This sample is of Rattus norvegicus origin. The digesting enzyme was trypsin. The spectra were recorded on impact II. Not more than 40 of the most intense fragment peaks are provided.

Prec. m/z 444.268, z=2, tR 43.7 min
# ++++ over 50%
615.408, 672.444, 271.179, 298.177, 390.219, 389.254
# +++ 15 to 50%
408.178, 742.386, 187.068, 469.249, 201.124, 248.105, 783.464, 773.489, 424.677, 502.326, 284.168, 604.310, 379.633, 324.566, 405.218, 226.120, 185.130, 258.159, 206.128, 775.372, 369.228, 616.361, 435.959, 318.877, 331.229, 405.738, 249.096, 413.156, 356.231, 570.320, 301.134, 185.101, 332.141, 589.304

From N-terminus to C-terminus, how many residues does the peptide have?
It contains 8 residues.

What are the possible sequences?
NTGLLTLR [secure, 99%]

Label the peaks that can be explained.
* 271.179 = y2-NH3
* 389.254 = y3
* 502.326 = y4
* 615.408 = y5
* 672.444 = y6
* 773.489 = y7

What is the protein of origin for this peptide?
Neurolysin, mitochondrial (Nln, P42676), residues 570 to 577.